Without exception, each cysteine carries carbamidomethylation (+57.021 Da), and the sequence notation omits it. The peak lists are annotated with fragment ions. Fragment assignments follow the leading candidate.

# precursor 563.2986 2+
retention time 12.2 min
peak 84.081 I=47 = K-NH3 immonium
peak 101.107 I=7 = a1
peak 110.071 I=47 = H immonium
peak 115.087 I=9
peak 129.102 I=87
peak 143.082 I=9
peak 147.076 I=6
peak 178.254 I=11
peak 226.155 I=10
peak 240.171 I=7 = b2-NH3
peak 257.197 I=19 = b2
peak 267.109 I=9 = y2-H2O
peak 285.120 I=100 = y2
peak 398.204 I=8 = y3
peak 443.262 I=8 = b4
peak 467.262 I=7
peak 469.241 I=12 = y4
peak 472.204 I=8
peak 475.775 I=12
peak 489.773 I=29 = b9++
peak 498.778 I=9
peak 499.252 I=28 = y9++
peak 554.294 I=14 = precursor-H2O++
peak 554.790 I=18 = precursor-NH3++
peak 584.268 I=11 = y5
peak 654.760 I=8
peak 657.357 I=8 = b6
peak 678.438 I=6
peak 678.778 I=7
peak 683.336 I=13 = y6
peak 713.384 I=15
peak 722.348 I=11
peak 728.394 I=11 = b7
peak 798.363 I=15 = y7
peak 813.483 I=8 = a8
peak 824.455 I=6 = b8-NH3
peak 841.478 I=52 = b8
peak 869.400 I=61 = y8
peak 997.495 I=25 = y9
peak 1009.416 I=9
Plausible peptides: {"KKADVDAIHE": 0.99}
PTMs: none | Monoisotopic mass: 1124.5826 Da | Precursor error: +0.1 ppm | Explained intensity: 72% | From protein: Probable ATP-dependent RNA helicase DDX41 (DDX41, Q9UJV9) | Protein's organism: Homo sapiens | Neutral mass: 1124.583 Da | Residues the ladder does not order: none

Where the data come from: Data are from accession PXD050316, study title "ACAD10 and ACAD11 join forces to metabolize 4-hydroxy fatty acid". Source species: Homo sapiens. HA/SBP-tagged ACAD10 affinity-purified from HepG2 lysate with anti-HA or streptavidin beads; S-Trap digestion with trypsin/LysC; nano-LC reversed-phase C18 gradient; Orbitrap Fusion Lumos DDA with HCD, Orbitrap MS1/MS2; Proteome Discoverer Sequest search. Experimental condition: material: cell lysate affinity pull-down; extract: anti-HA pull-down. Acquisition details: instrument Orbitrap Fusion Lumos, fragmentation HCD.